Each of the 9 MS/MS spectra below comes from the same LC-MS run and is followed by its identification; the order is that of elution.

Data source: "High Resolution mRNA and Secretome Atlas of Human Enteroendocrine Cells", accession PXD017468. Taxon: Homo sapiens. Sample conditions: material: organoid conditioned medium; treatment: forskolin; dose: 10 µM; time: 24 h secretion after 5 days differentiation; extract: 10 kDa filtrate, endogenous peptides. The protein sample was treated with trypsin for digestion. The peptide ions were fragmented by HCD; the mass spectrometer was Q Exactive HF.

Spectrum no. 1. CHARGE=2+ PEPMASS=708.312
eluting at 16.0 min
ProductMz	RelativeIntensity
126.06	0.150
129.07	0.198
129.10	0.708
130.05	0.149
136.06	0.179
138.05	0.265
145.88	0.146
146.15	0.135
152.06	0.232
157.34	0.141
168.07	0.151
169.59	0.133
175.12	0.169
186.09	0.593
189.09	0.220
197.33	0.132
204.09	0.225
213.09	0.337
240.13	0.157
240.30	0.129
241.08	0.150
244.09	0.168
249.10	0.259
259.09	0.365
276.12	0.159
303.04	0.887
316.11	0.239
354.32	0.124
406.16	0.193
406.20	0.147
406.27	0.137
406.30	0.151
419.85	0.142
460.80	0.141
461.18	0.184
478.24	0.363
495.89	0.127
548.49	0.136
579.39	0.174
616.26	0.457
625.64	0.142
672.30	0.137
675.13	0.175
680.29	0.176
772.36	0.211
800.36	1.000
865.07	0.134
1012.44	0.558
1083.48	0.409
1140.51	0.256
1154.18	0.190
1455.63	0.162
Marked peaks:
y2 +QE: 276.12
y6: 616.26
b2 +DQ: 244.09
b6: 672.30
b8 +GA: 800.36
b10 +PD: 1012.44
b11 +A: 1083.48
b12 +G: 1140.51
y1-H2O: 130.05
y2-NH3: 259.09
y3-NH3: 316.11
GGA internal: 186.09
Peptide matches:
- DQSRQGGAPDAGQE | 90%
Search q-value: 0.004
Specificity: one end was not made by the enzyme

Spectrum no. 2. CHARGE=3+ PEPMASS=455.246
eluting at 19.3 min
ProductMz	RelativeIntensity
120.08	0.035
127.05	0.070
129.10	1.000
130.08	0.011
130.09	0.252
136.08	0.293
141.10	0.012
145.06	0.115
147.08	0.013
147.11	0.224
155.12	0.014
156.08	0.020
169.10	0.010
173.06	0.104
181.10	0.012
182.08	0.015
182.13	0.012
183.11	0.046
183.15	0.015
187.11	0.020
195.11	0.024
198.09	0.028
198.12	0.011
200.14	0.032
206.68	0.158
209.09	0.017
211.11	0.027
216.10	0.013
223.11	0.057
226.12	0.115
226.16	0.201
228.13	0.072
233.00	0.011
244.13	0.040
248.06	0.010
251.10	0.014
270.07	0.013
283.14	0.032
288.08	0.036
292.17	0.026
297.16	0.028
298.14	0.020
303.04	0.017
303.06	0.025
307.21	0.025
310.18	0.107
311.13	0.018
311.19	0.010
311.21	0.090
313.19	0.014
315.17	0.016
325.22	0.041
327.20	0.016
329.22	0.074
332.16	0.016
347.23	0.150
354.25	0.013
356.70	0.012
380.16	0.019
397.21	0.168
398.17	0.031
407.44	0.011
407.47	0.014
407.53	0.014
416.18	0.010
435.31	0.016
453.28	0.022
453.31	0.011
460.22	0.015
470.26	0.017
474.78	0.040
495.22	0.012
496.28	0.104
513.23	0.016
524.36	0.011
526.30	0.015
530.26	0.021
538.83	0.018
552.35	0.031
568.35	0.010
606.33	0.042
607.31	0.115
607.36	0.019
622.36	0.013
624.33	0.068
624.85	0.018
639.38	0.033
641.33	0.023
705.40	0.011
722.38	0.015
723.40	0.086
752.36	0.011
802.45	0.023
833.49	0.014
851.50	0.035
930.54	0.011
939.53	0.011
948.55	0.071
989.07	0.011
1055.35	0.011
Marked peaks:
y1 +K: 147.11
y2 +Y: 310.18
y3 +S: 397.21
y4 +V: 496.28
y5 +Q: 624.33
y6 +V: 723.40
y7 +K: 851.50
y8 +P: 948.55
y8 2+: 474.78
y9 2+ +K: 538.83
y11 2+ +GD: 624.85
b2 +DG: 173.06
b3 +D: 288.08
b4 +K: 416.18
b5 +P: 513.23
b6 +K: 641.33
y1-H2O: 129.10
y1-NH3: 130.09
y2-H2O: 292.17
y2-NH3 2+: 147.08
y5-H2O: 606.33
y5-NH3: 607.31
y7-H2O: 833.49
y8-H2O: 930.54
b3-H2O: 270.07
b4-H2O: 398.17
b5-H2O: 495.22
b7-H2O: 722.38
a2: 145.06
QVS-H2O internal: 297.16
QVS internal: 315.17
PKV internal: 325.22
VQV internal: 327.20
KPK internal: 354.25
PKVQ internal: 453.28
KPKV internal: 453.31
PKVQV internal: 552.35
PKVQVS internal: 639.38
imm Y: 136.08
Peptide matches:
- DGDKPKVQVSYK | 99%
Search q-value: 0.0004
Specificity: one end was not made by the enzyme

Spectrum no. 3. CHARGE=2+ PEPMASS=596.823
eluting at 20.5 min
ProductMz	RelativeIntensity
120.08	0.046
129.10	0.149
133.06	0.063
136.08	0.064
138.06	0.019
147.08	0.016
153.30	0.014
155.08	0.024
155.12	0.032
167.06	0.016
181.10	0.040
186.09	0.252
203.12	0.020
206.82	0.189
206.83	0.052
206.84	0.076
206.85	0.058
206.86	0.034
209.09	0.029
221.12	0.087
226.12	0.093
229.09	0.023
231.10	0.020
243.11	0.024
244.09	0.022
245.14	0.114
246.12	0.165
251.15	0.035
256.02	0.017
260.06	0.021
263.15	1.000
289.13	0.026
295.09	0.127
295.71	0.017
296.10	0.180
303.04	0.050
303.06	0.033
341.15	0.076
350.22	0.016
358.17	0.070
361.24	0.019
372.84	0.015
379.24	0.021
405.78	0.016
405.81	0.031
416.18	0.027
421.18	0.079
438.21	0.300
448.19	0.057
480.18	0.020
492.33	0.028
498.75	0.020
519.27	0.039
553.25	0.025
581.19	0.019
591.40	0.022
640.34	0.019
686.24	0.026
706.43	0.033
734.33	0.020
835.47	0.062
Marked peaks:
y1 +N: 133.06
y3 +PQ: 358.17
b3 +LKH: 379.24
b4 +L: 492.33
b5 +V: 591.40
b6 +D: 706.43
b7 +E: 835.47
y2-H2O: 243.11
y2-NH3: 244.09
y3-NH3: 341.15
b3-H2O: 361.24
Peptide matches:
- LKHLVDEPQN | 90%
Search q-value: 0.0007
Specificity: one end was not made by the enzyme

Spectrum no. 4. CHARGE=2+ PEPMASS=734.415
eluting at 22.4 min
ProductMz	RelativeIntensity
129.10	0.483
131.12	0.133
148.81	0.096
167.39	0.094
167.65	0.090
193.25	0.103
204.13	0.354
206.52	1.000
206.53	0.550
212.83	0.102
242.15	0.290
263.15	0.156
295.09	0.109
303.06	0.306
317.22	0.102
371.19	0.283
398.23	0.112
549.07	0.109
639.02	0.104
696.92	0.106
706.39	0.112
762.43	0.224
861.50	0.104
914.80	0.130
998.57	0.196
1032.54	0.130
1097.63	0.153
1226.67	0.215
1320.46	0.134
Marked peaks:
y2 +GK: 204.13
y3 +I: 317.22
y7: 762.43
y8 +V: 861.50
y9 +H: 998.57
y10 +V: 1097.63
y11 +E: 1226.67
b2 +LQ: 242.15
b3 +E: 371.19
b6 +VHV: 706.39
y1-H2O: 129.10
b9-H2O: 1032.54
Peptide matches:
- LQEVHVSKETIGK | 99%
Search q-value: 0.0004
Specificity: one end was not made by the enzyme

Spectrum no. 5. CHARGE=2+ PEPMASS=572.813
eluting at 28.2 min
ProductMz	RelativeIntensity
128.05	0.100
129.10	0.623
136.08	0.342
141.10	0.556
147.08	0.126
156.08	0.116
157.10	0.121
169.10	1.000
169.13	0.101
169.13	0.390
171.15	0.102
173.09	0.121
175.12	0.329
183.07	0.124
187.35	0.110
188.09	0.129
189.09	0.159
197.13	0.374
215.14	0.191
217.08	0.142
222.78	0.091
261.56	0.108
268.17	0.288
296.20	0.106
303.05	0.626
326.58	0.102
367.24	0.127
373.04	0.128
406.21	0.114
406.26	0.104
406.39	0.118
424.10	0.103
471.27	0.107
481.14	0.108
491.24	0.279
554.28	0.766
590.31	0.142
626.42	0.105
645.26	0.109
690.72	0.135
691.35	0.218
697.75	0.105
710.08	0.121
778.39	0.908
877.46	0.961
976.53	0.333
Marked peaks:
y1 +R: 175.12
y4 +GMQ: 491.24
y5 +V: 590.31
y6 +T: 691.35
y7 +S: 778.39
y8 +V: 877.46
y9 +V: 976.53
b2 +AP: 169.10
b3 +V: 268.17
b4 +V: 367.24
a2: 141.10
VG-CO internal: 129.10
VG internal: 157.10
PV-CO internal: 169.13
ST internal: 189.09
PV internal: 197.13
PVV internal: 296.20
Peptide matches:
- APVVSTVGMQR | 99%
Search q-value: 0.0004
Specificity: one end was not made by the enzyme

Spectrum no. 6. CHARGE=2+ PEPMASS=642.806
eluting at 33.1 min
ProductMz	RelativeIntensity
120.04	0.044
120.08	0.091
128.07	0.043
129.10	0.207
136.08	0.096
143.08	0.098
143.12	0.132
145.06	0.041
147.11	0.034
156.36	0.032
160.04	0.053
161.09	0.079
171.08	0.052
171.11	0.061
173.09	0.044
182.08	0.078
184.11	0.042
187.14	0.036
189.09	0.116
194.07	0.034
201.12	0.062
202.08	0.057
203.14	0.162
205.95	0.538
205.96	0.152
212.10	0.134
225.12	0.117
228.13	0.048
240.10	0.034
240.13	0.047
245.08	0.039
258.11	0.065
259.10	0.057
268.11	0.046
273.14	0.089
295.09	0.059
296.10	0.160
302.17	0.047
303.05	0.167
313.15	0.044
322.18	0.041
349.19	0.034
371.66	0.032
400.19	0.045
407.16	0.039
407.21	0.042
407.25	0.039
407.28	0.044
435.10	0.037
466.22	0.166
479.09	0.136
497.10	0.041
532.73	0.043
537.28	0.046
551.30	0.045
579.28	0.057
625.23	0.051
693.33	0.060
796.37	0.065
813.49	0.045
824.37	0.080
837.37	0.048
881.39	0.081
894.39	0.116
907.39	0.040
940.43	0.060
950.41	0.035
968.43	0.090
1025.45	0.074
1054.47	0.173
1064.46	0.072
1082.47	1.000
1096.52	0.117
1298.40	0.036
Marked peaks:
y2 +LA: 203.14
y12: 1096.52
b2 +ST: 189.09
b5 +SFR: 579.28
b7 +GG: 693.33
b8 +M: 824.37
b9 +G: 881.39
b10 +S: 968.43
b11 +G: 1025.45
b12 +G: 1082.47
b2-H2O: 171.08
b3-H2O: 258.11
b10-H2O: 950.41
b12-H2O: 1064.46
b12-H2O 2+: 532.73
a2: 161.09
a5: 551.30
a8: 796.37
a10: 940.43
a12: 1054.47
GSG internal: 202.08
GGL internal: 228.13
GSGG internal: 259.10
imm F: 120.08
Peptide matches:
- STSFRGGMGSGGLA | 99%
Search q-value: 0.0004
Specificity: one end was not made by the enzyme

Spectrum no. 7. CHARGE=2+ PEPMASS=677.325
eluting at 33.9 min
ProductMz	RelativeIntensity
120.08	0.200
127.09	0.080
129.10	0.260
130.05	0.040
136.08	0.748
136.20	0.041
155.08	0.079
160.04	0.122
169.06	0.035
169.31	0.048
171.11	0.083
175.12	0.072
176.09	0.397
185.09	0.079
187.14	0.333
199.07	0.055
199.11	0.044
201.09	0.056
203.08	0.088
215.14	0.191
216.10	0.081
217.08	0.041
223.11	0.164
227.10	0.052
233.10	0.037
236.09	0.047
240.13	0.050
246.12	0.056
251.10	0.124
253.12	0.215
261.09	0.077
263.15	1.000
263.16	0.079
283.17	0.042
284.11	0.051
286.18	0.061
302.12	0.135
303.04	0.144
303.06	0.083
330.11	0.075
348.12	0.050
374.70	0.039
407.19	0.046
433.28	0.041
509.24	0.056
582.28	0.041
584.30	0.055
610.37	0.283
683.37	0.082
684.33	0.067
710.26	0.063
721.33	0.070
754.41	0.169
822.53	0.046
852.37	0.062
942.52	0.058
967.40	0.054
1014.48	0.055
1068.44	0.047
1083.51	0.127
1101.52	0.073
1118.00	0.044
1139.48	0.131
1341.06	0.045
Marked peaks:
y2 +YA: 253.12
b2 +TP: 199.11
b6: 584.30
b7 +V: 683.37
b8 +A: 754.41
b10 +ME: 1014.48
b11 +S: 1101.52
b11-H2O: 1083.51
a2: 171.11
PGK internal: 283.17
MES-H2O internal: 330.11
MES internal: 348.12
imm Y: 136.08
Peptide matches:
- TPGKEAVAMESYA | 85%
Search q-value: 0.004
Specificity: one end was not made by the enzyme

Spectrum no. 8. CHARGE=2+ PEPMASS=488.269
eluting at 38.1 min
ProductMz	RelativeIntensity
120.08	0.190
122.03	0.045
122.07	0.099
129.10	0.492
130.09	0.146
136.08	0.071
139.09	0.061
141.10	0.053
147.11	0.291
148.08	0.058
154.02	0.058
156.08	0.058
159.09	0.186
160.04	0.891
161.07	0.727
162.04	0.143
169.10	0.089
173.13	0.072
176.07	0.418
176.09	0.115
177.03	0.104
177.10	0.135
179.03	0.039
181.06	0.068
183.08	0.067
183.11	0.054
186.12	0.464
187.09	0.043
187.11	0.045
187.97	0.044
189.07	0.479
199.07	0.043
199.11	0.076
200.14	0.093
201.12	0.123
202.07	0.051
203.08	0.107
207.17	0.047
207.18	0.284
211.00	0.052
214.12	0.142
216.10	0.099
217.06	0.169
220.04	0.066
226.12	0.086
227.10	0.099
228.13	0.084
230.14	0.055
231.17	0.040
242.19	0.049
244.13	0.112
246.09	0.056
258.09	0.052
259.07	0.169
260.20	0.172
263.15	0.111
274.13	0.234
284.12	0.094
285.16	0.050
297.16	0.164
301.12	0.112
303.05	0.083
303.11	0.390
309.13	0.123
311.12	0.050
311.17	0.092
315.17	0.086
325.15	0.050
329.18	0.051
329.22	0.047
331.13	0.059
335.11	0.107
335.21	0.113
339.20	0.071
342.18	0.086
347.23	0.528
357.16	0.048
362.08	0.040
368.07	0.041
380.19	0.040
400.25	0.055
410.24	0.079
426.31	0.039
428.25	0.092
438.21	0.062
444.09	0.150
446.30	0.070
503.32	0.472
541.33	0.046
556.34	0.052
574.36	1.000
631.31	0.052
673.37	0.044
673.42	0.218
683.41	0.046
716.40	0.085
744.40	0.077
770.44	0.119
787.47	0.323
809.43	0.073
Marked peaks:
y1 +K: 147.11
y2 +L: 260.20
y3 +S: 347.23
y4 +V: 446.30
y5 +G: 503.32
y6 +A: 574.36
y7 +V: 673.42
y8 +N: 787.47
b2 +GM: 189.07
b3 +N: 303.11
y1-H2O: 129.10
y1-NH3: 130.09
y2-H2O: 242.19
y3-H2O: 329.22
y6-H2O: 556.34
y8-NH3: 770.44
a2: 161.07
GVS-H2O internal: 226.12
VAG internal: 228.13
GVS internal: 244.13
NVA internal: 285.16
AGVS internal: 315.17
NVAG internal: 342.18
Peptide matches:
- GMNVAGVSLK | 99%
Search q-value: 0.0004
Specificity: one end was not made by the enzyme

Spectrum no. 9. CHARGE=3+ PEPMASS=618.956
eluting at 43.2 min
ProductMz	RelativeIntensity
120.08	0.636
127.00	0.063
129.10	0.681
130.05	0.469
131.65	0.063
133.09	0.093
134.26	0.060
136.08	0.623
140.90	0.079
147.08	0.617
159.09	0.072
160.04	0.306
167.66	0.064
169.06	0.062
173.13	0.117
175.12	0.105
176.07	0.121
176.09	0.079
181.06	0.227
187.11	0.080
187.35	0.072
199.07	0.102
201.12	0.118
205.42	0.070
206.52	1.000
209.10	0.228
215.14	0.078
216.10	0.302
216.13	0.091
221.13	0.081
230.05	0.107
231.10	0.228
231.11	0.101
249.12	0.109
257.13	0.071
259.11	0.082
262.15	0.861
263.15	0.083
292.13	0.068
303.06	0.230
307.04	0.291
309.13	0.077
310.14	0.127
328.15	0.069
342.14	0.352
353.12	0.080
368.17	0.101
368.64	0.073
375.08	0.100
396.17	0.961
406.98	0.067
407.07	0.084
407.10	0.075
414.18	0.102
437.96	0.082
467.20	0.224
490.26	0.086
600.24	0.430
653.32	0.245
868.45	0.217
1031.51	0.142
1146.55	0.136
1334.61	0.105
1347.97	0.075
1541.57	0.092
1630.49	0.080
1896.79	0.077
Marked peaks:
y1 +R: 175.12
y2 +S: 262.15
y4 +LD: 490.26
y5 +Y: 653.32
y7 +SK: 868.45
y8 +Y: 1031.51
y9 +D: 1146.55
y11 +TS: 1334.61
b2 +SQ: 216.10
b2-NH3: 199.07
imm F: 120.08
imm Y: 136.08
Peptide matches:
- SQGTFTSDYSKYLDSR | 99%
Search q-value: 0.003
Specificity: one end was not made by the enzyme